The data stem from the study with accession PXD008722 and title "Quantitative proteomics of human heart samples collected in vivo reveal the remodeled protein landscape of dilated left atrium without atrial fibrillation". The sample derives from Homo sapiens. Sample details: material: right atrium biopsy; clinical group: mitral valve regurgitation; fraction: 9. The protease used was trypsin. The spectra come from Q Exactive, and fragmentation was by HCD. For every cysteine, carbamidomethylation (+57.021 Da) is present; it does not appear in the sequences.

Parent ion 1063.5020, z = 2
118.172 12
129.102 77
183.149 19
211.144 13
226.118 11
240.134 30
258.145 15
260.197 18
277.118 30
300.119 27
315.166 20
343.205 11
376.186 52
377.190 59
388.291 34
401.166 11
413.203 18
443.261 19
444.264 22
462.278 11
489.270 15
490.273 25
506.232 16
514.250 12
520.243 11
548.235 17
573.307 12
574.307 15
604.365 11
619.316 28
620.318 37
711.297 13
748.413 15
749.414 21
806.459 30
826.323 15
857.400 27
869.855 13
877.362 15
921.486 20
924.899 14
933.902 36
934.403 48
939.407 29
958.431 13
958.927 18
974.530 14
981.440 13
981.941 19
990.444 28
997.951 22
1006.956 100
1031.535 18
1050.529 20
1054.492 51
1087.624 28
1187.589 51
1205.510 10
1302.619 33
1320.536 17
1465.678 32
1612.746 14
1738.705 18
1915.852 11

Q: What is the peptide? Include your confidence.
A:
- IPSDTFYDHEDTTTDKLK (confidence 99%)

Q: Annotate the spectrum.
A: y1-H2O+ 129.102, a2+ 183.149, b2+ 211.144, y2+ 260.197, PSD internal 300.119, y3+ 388.291, PSDT internal 401.166, b4+ 413.203, b5+ 514.250, PSDTF internal 548.235, y5+ 604.365, b12++ 711.297, y7+ 806.459, y14++ 857.400, b15++ 869.855, y8+ 921.486, b16-H2O++ 924.899, b16++ 933.902, b16++ iso1 934.403, b8+ 939.407, y16++ 958.431, y16++ iso1 958.927, b17-H2O++ 981.440, b17-NH3++ 981.941, b17++ 990.444, y17-H2O++ 997.951, y17++ 1006.956, y9+ 1050.529, p-H2O++ 1054.492, y10+ 1187.589, b10+ 1205.510, y11+ 1302.619, b11+ 1320.536, y12+ 1465.678, y13+ 1612.746, b15+ 1738.705, y16+ 1915.852

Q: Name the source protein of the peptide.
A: Dystroglycan 1 (DAG1, Q14118), residues 518 to 535.

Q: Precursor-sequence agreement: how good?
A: m/z (calc) = 1063.4998; error = +2.0 ppm.